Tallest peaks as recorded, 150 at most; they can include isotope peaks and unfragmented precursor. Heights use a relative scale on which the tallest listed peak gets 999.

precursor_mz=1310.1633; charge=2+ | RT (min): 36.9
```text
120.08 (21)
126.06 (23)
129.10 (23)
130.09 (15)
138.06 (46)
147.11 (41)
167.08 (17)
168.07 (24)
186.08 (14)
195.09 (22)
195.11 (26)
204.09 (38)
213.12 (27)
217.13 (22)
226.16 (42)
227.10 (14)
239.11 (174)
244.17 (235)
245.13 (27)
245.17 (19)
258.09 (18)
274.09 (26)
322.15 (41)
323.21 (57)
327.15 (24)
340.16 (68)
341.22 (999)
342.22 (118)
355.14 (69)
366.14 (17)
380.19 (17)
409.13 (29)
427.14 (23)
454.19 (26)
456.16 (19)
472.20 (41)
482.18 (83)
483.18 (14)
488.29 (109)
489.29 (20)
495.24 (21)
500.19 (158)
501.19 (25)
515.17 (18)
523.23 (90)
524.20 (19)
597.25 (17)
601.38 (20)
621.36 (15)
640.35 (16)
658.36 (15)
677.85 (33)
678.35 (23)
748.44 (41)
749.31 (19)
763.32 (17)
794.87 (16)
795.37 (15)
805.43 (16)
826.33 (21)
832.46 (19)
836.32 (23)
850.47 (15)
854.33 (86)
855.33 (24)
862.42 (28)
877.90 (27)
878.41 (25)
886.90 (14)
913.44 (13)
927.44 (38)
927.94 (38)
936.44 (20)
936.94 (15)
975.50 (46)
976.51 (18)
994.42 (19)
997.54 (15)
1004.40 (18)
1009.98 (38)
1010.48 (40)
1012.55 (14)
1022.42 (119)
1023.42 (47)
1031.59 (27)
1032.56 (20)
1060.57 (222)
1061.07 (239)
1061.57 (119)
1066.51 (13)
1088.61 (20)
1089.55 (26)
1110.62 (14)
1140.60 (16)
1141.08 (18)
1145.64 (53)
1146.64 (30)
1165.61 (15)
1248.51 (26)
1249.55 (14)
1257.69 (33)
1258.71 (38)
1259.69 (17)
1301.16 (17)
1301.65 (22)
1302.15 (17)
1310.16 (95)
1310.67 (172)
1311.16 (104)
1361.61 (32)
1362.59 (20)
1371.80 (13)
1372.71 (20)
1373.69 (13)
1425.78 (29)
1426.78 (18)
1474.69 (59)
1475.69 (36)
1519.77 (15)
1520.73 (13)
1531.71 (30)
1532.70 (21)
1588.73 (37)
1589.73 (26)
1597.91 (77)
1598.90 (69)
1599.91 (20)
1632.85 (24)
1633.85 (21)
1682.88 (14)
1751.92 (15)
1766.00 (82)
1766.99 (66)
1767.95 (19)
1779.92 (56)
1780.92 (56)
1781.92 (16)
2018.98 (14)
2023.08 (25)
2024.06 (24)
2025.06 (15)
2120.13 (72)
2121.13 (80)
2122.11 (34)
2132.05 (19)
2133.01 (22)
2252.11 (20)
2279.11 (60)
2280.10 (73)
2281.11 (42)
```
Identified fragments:
147.11: y1 +K
244.17: y2 +P
341.22: y3 +P
488.29: y4 +F
601.38: y5 +L
748.44: y6 +F
1031.59: y9 +PSV
1088.61: y10 +G
1145.64: y11 +G
1258.71: y12 +L
1371.80: y13 +L
1597.91: y15 +PE
1766.00: y17 +PA
2023.08: y19 +PC(+57.02)
2120.13: y20 +P
1060.57: y20 2+
239.11: b2 +TH
340.16: b3 +T
500.19: b4 +C(+57.02)
597.25: b5 +P
854.33: b7 +PC(+57.02)
1022.42: b9 +PA
1248.51: b11 +PE
1361.61: b12 +L
1474.69: b13 +L
1531.71: b14 +G
1588.73: b15 +G
794.87: b15 2+
886.90: b17 2+ +PS
936.44: b18 2+ +V
1009.98: b19 2+ +F
2132.05: b20 +L
1066.51: b20 2+
2279.11: b21 +F
129.10: y1-H2O
130.09: y1-NH3
226.16: y2-H2O
323.21: y3-H2O
322.15: b3-H2O
482.18: b4-H2O
836.32: b7-H2O
1004.40: b9-H2O
877.90: b17-H2O 2+
927.44: b18-H2O 2+
472.20: a4
826.33: a7
994.42: a9
1301.16: precursor-H2O 2+
1310.16: precursor 2+
195.11: internal PP
217.13: internal FP-CO
227.10: internal PE
245.13: internal FP
258.09: internal C(+57.02)P
355.14: internal C(+57.02)PP
515.17: internal C(+57.02)PPC(+57.02)
523.23: internal PPC(+57.02)PA
621.36: internal PAPELL
120.08: imm. F
245.17: y2 isotope
342.22: y3 isotope
483.18: b4-H2O isotope
489.29: y4 isotope
501.19: b4 isotope
795.37: b15 2+ isotope
855.33: b7 isotope
878.41: b17-H2O 2+ isotope
927.94: b18-H2O 2+ isotope
936.94: b18 2+ isotope
1010.48: b19 2+ isotope
1023.42: b9 isotope
1061.07: y20 2+ isotope
1061.57: y20 2+ 2nd isotope
1146.64: y11 isotope
1310.67: precursor 2+ isotope
1311.16: precursor 2+ 2nd isotope
1475.69: b13 isotope
1589.73: b15 isotope
1598.90: y15 isotope
1599.91: y15 2nd isotope
1766.99: y17 isotope
2121.13: y20 isotope
2280.10: b21 isotope
2281.11: b21 2nd isotope
Putative peptide: THTC(+57.02)PPC(+57.02)PAPELLGGPSVFLFPPK, 99%
Molecular formula: C121H183N29O32S2
Matched intensity: 79%
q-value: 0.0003
Observed mass: 2618.312 Da
Residues the ladder does not order: T1-H2, P6-C7, P8-A9, P10-E11, P16-S17

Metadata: Organism(s): Homo sapiens. Sample conditions: material: serum; clinical group: HLA-conferred type 1 diabetes risk; time: time of delivery. The peptides result from digestion with trypsin. MS/MS on Q Exactive HF, fragmentation by HCD.